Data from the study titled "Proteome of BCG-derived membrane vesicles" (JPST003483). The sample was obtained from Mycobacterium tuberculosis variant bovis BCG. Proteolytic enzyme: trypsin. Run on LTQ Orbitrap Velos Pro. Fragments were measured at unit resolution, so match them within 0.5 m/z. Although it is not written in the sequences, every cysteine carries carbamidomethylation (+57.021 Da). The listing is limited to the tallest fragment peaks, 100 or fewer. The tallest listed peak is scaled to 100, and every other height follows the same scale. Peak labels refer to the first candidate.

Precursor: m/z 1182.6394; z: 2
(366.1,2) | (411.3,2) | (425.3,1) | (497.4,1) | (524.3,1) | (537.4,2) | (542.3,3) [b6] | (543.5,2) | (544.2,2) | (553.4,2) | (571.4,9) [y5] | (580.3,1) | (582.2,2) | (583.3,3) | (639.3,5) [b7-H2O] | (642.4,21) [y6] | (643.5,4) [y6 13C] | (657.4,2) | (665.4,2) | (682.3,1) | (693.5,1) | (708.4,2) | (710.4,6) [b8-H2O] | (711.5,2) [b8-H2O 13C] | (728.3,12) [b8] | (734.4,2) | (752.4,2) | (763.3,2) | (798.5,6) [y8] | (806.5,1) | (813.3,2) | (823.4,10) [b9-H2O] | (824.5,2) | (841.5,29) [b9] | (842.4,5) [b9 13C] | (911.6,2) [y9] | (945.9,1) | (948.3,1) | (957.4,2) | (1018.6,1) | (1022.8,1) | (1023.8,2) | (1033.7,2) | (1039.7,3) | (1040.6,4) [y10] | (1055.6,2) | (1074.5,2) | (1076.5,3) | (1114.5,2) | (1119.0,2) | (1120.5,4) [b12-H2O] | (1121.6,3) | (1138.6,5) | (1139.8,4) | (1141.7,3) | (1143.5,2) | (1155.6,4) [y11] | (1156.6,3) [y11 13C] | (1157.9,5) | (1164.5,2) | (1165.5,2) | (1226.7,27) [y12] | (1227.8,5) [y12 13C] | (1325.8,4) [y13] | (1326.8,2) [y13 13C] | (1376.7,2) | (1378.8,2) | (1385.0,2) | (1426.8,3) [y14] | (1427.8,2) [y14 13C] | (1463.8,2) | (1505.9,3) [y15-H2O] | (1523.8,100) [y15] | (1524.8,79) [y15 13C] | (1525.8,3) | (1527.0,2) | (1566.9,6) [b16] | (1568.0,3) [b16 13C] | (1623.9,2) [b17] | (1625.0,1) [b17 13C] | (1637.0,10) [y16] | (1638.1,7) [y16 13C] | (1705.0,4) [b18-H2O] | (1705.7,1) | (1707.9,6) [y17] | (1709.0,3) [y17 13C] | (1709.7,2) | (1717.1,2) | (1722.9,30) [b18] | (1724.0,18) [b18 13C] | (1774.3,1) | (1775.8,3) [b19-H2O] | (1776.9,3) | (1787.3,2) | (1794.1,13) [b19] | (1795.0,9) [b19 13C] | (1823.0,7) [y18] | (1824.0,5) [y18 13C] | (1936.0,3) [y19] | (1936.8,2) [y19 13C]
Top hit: SAQAALDALPTVADELGVAPDLVK
Reliability: very high
Modifications: none
Calculated monoisotopic mass: 2363.2584 Da
Error: +2.5 ppm
Matched intensity: 81%
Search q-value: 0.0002
From protein: Uncharacterized Na(+)/H(+) exchanger Rv2287 (Rv2287, P9WJI3)
Organism: Mycobacterium tuberculosis
Measured neutral mass: 2363.264 Da